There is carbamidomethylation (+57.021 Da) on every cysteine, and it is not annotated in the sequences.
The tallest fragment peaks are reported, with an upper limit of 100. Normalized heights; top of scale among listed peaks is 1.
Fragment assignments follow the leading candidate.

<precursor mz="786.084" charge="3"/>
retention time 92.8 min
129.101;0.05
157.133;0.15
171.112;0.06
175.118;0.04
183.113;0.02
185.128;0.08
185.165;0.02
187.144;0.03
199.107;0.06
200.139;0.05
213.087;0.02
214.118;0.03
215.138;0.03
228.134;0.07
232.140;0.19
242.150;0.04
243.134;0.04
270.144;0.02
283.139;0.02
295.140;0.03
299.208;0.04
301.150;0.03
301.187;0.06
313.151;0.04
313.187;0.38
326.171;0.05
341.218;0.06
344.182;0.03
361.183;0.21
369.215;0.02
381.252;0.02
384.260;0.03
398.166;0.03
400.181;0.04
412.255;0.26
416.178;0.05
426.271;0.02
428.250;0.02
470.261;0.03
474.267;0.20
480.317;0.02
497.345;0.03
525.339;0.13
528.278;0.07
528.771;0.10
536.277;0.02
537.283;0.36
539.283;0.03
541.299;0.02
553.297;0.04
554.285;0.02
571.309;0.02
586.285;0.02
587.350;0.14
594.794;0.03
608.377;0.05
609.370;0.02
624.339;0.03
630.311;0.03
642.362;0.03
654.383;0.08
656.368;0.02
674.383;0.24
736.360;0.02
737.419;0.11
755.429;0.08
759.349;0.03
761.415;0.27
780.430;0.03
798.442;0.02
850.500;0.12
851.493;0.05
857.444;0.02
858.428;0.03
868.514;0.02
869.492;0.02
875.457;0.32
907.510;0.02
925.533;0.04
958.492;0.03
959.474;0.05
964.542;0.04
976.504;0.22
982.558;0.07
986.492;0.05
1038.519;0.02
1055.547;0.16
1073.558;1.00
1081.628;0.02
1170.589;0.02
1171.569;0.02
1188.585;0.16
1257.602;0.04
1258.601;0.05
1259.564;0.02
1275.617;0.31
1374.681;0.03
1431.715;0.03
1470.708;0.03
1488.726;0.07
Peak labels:
ion	m/z
a2	157.133
internal LG	171.112
y1	175.118
b2	185.128
internal TL-CO	187.144
internal PT	199.107
internal QV-CO	200.139
internal DP	213.087
internal GGV	214.118
internal TL	215.138
internal QV	228.134
y2	232.140
internal IQ	242.150
internal LE	243.134
internal PTN-H2O	295.140
internal GGVS	301.150
internal PTN	313.151
b3	313.187
internal LET-H2O	326.171
internal IQV	341.218
internal LET	344.182
y3	361.183
a4	384.260
internal PTNS	400.181
b4	412.255
internal QVLE	470.261
y4	474.267
a5	497.345
b5	525.339
y10-H2O++	528.278
y10-NH3++	528.771
y10++	537.283
y11-NH3++	586.285
y5	587.350
y11++	594.794
b6	654.383
y6-H2O	656.368
y6	674.383
y15-NH3++	736.360
b7-H2O	737.419
b7	755.429
y7	761.415
b8-H2O	850.500
b8-NH3	851.493
y8-H2O	857.444
y8-NH3	858.428
b8	868.514
y8	875.457
b9	925.533
y9-H2O	958.492
y9-NH3	959.474
b10-H2O	964.542
y9	976.504
b10	982.558
y10-H2O	1055.547
y10	1073.558
b11	1081.628
y11	1188.585
y12-H2O	1257.602
y12-NH3	1258.601
y12	1275.617
y13	1374.681
y14	1431.715
y15-H2O	1470.708
y15	1488.726
Best hit: AIQVLETLGGVSDPTNSSLIEGR
Posterior probability: 0.99
Mods: none; Chemical formula: C100H170N28O37; Bonds covered: 21 of 22; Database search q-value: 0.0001; From protein: Plastid-lipid-associated protein 12 (KIW84_066462, A0A9D5A8M4); Position in protein: 74-96

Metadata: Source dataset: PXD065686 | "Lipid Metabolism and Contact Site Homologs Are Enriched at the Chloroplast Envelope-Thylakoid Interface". Sample source (organism): Lathyrus oleraceus. Recorded for this sample: material: chloroplast membrane fraction; extract: sucrose gradient membrane fraction, in-gel tryptic digest. enzyme=trypsin. Mass spectrometer used: Orbitrap Eclipse.